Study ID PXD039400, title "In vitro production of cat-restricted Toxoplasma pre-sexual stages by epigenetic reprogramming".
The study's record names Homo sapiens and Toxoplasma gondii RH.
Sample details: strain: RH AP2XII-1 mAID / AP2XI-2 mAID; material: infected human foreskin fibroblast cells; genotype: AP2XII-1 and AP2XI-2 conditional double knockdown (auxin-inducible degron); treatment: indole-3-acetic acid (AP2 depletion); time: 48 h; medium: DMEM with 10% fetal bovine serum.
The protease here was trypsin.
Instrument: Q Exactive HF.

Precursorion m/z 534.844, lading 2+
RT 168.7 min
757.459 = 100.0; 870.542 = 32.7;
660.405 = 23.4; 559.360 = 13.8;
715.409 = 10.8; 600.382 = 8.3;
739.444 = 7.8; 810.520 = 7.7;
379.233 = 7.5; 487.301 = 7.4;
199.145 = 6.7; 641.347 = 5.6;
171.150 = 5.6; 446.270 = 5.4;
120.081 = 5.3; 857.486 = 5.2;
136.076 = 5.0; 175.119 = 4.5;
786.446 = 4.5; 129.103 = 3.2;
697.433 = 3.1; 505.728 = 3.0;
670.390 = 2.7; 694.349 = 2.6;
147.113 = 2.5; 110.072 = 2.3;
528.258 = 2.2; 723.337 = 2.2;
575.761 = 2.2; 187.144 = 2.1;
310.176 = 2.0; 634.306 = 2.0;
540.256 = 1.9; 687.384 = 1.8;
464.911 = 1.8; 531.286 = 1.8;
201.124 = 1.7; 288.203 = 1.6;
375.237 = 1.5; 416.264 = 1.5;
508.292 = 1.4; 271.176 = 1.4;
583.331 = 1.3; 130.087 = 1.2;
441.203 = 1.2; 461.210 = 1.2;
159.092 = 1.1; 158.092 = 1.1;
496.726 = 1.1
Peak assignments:
757.46	y(7)+
870.54	y(8)+
660.41	y(6)+
559.36	y(5)+
739.44	y(7)-H2O+
379.23	y(7)++
199.15	b(2)+
171.15	a(2)+
446.27	y(4)+
175.12	y(1)+
201.12	int(SL)
288.20	y(2)+
375.24	y(3)+
271.18	y(2)-NH3+
158.09	y(1)-NH3+
Proposed peptide: VVLPTLASLR
Confidence in the match: very strong, 99%
Alternative assignments: n/a
Modifications: none
Formula: C49H89N13O13
Theoretical neutral mass: 1067.6703 Da
Matched intensity: 66%
Cleavages seen: 8 of 9
Source protein: 1-phosphatidylinositol 4,5-bisphosphate phosphodiesterase beta-3 (PLCB3, Q01970)
Residues the ladder does not order: none
Probable second peptide in the scan: HKQEEASEAASLAADLAQIR, 4+, precursor 535.28. Ions: y(3)+ 416.26, y(4)+ 487.30, y(5)+ 600.38, y(6)+ 715.41, y(7)+ 786.45, y(8)+ 857.49